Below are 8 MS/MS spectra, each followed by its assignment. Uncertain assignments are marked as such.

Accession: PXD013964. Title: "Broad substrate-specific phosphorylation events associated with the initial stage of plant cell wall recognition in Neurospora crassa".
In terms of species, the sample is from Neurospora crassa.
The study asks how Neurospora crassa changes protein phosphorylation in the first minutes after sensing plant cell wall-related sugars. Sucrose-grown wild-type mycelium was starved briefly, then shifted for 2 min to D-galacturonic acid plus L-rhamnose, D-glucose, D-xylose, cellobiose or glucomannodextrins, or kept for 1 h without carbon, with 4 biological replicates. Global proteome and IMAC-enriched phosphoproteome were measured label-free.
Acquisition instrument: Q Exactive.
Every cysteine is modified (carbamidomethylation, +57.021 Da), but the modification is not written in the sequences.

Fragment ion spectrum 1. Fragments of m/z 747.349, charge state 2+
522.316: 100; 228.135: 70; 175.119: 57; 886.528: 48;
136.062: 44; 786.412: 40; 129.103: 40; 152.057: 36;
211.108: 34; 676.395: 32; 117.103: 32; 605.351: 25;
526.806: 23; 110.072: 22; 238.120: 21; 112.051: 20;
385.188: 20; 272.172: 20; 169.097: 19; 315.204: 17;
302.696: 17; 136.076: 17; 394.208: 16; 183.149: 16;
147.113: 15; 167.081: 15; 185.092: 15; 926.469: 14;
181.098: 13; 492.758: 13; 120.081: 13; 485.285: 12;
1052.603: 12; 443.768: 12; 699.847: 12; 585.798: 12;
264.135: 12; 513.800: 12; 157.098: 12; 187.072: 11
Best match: VQTT(ph)PLAT(ph)PHLR (prob. 60%) or VQT(ph)TPLAT(ph)PHLR (prob. 35%)
The fragments leave the site open.
Neutral mass: 1492.683 Da
Annotation, taking the likeliest candidate:
- 110.072: imm(H)
- 175.119: y1
- 211.108: b2-NH3
- 228.135: b2
- 443.768: y8-H3PO4++
- 492.758: y8++
- 522.316: y4
- 605.351: y5-H3PO4
- 676.395: y6-H3PO4
- 886.528: y8-H3PO4

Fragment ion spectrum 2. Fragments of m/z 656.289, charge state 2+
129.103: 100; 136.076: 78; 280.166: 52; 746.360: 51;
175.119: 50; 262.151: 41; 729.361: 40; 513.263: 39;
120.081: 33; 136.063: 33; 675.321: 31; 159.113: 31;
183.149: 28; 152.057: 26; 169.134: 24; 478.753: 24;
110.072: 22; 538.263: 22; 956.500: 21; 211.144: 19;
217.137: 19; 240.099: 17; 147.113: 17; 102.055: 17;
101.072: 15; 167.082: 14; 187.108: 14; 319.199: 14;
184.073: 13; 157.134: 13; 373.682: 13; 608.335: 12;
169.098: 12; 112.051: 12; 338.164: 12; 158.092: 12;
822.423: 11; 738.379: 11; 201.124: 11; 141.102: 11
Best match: TSS(ph)PLAHFESR (prob. 90%) or TS(ph)SPLAHFESR (prob. 5%)
The fragments leave the site open.
Neutral mass: 1310.563 Da
Order not shown by the fragments: T1-S3, P4-L5, F8-E9
Annotation, taking the likeliest candidate:
- 102.055: imm(E)
- 110.072: imm(H)
- 120.081: imm(F)
- 158.092: y1-NH3
- 175.119: y1
- 262.151: y2
- 338.164: y5++
- 373.682: y6++
- 478.753: y8++
- 513.263: y9-H3PO4++
- 538.263: y4
- 675.321: y5
- 746.360: y6
- 956.500: y8

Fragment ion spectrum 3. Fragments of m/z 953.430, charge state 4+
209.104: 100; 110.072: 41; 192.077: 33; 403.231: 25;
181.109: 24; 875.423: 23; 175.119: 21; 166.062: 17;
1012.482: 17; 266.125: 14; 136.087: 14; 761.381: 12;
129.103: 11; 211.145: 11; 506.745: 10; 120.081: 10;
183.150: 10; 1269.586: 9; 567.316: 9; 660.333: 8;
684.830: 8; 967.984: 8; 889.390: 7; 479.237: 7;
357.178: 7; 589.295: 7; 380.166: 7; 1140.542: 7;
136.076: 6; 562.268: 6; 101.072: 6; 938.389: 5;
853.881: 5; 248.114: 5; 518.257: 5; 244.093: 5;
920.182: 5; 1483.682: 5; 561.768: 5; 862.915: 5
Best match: none found
Neutral mass: 3809.691 Da

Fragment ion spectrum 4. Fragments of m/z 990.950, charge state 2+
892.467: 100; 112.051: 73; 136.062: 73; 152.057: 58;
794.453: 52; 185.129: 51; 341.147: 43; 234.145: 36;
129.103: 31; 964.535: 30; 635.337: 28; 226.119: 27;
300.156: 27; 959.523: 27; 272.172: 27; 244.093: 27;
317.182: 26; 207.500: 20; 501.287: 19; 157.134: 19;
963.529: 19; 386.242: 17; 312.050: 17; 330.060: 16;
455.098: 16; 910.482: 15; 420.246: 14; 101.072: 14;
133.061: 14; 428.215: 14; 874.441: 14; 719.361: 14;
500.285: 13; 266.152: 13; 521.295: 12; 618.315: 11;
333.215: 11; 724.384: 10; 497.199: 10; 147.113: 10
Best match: LADQPQDSS(ph)PQVNTSVSK (prob. 65%) or LADQPQDS(ph)SPQVNTSVSK (prob. 30%)
The fragments leave the site open.
Neutral mass: 1979.885 Da
Annotation, taking the likeliest candidate:
- 101.072: imm(Q)
- 129.103: y1-H2O
- 147.113: y1
- 157.134: a2
- 185.129: b2
- 234.145: y2
- 300.156: b3
- 333.215: y3
- 341.147: internal DQP
- 420.246: y4
- 428.215: b4
- 521.295: y5
- 618.315: y6-NH3
- 635.337: y6
- 959.523: y9

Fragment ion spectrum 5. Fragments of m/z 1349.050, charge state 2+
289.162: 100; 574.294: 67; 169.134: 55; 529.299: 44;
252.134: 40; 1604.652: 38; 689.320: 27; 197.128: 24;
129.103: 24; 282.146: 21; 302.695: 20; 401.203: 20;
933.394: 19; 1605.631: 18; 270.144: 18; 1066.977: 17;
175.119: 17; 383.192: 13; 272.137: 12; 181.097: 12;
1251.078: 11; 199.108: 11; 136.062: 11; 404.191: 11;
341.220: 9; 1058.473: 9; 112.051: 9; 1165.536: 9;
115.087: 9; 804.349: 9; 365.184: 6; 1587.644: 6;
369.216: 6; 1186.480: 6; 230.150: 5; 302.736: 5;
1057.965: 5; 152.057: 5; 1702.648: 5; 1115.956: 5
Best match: not identified
Neutral mass: 2696.085 Da

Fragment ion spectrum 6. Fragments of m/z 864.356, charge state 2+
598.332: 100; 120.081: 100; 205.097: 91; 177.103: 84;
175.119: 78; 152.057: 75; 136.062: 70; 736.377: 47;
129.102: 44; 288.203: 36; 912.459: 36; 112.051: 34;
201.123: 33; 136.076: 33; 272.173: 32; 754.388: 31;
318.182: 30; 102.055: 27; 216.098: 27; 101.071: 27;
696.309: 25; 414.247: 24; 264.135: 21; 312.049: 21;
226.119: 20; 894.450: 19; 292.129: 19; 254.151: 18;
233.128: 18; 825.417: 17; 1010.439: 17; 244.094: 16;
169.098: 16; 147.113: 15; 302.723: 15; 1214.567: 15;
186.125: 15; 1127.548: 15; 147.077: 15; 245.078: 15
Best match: unidentified
Neutral mass: 1726.697 Da

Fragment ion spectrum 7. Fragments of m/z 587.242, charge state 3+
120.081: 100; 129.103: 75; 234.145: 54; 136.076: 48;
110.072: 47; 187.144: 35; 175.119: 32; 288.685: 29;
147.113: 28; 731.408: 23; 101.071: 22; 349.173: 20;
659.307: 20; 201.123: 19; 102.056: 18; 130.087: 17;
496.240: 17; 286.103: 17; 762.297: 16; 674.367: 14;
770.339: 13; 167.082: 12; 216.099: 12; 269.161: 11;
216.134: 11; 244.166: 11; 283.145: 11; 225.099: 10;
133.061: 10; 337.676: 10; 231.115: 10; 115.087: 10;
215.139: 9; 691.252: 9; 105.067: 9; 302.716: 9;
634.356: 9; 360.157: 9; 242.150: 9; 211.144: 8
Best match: S(ph)DTFEEALQYFDSK (prob. 60%) or SDT(ph)FEEALQYFDSK (prob. 40%)
The fragments leave the site open.
Neutral mass: 1758.704 Da
Annotation, taking the likeliest candidate:
- 101.071: imm(Q)
- 102.056: imm(E)
- 120.081: imm(F)
- 129.103: y1-H2O
- 130.087: y1-NH3
- 136.076: imm(Y)
- 147.113: y1
- 216.134: y2-H2O
- 234.145: y2
- 242.150: internal LQ
- 286.103: b3-H3PO4
- 349.173: y3
- 496.240: y4
- 659.307: y5
- 691.252: b6-H3PO4
- 762.297: b7-H3PO4
- 770.339: y6-NH3

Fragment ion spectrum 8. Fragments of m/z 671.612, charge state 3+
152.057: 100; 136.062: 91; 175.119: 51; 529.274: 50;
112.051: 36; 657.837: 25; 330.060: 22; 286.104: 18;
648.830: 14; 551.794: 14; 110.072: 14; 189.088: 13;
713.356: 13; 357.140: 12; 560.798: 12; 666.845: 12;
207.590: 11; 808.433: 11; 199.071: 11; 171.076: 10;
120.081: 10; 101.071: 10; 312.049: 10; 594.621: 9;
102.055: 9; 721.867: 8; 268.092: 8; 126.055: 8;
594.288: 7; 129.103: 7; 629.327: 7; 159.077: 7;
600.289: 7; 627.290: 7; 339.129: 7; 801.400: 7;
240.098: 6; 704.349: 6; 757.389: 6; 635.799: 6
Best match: no confident match
Neutral mass: 2011.814 Da